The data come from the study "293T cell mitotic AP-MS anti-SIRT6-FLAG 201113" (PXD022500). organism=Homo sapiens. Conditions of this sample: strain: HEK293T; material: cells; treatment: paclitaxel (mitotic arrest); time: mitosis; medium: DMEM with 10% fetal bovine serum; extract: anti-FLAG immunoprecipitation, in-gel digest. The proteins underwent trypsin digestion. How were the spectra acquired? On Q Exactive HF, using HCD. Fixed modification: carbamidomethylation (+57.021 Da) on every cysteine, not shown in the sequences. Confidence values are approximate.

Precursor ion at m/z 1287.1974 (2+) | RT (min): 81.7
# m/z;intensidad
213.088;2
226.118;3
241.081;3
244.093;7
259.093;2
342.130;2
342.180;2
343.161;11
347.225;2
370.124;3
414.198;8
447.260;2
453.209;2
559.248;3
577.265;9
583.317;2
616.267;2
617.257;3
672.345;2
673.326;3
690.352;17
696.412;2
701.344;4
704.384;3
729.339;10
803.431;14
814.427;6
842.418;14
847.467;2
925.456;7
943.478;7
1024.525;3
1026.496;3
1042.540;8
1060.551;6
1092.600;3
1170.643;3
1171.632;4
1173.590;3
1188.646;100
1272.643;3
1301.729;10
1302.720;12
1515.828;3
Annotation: y3 +TVK at 347.225; y7 at 847.467; y10 +PPF at 1188.646; y11 +I at 1301.729; b2 +DQ at 244.093; b3 +V at 343.161; b4 +A at 414.198; b5 +Y at 577.265; b6 +L at 690.352; b7 +I at 803.431; b10 +QQN at 1173.590; y10-H2O at 1170.643; b5-H2O at 559.248; b6-NH3 at 673.326; internal QNV at 342.180; internal VAYL at 447.260; internal PPFCNL at 729.339
Potential peptides:
- DQVAYLIQQNVIPPFCNLLTVK 99%
Mods: only the fixed ones | Formula: C118H189N29O33S | Theoretical neutral mass: 2572.3723 Da | Explained intensity: 64% | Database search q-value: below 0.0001